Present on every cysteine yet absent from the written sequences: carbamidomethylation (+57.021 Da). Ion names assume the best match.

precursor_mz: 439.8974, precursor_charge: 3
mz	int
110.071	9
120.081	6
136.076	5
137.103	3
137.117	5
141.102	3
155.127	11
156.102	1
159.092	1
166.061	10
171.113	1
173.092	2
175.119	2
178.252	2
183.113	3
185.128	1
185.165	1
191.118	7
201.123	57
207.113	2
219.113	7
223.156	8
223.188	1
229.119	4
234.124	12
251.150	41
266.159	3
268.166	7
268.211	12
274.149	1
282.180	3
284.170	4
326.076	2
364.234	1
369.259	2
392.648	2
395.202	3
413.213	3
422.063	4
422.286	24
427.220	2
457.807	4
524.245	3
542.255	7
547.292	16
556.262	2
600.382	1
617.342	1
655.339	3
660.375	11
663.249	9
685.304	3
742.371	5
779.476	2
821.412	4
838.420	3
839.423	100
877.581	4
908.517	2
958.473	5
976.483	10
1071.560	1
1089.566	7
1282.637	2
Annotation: 155.127 y1; 284.170 y2; 413.213 y3; 207.113 y3^2; 542.255 y4; 655.339 y5; 742.371 y6; 839.423 y7; 976.483 y8; 1089.566 y9; 229.119 b2; 137.117 y1-H2O; 266.159 y2-H2O; 395.202 y3-H2O; 524.245 y4-H2O; 821.412 y7-H2O; 958.473 y8-H2O; 1071.560 y9-H2O; 201.123 a2; 223.156 LH-CO internal; 251.150 LH internal; 364.234 LLH internal; 427.220 PSLE internal; 556.262 PSLEE internal; 685.304 PSLEEE internal; 110.071 immonium H
Top candidate: DLLHPSLEEEK[Label:13C(6)15N(2)] (prob. 99%)
Elemental formula: C51[13C]6H92N12[15N]2O21 | Mass error: +0.0 ppm | Cleavages seen: 9 of 10 | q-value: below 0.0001 | From protein: Ribosomal protein eS27-like (RPS27L, Q71UM5) | Location: 6-16 | Protein's organism: Homo sapiens | Residues whose order the peaks leave open: D1-L2

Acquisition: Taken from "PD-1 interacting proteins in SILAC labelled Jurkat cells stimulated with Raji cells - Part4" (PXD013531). Species: Homo sapiens. The sample: strain: Jurkat T cells with heavy-labelled Raji B cells; material: PD-1-OST affinity-purified complexes from cell lysate; extract: Strep-Tactin affinity purification. Protease: trypsin. Run on Orbitrap Fusion Lumos. Note that fragments of known charge are reported as if singly charged.